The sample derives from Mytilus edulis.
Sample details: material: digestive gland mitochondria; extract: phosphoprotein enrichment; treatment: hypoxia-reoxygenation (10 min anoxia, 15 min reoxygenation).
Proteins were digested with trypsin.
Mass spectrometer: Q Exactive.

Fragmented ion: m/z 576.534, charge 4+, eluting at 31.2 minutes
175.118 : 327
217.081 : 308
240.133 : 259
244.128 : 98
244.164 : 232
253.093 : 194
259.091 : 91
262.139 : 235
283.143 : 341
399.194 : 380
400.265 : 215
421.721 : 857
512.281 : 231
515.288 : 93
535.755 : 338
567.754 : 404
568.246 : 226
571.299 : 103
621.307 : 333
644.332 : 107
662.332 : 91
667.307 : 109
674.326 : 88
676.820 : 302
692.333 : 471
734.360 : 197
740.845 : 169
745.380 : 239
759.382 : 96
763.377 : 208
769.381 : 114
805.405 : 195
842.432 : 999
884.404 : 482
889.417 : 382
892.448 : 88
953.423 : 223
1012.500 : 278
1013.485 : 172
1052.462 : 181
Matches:
1) LAKEEYAEQTQKDQELHDK 99%
Elemental formula: C98H155N27O37
Intensity explained: 30%
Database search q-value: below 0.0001
Protein: Sperm flagellar protein 2 (MEDL_24799, A0A8S3S1H1)
Protein's organism: Mytilus edulis
Neutral mass: 2302.107 Da
Labelled peaks:
- 884.404: y7
- 399.194: y3
- 621.307: y10²⁺
- 676.820: y11-NH3²⁺
- 1012.500: y8
- 262.139: y2
- 512.281: y4
- 734.360: b6
- 805.405: b7
- 740.845: y12-H2O²⁺
- 769.381: y6
- 571.299: b5
- 244.128: y2-H2O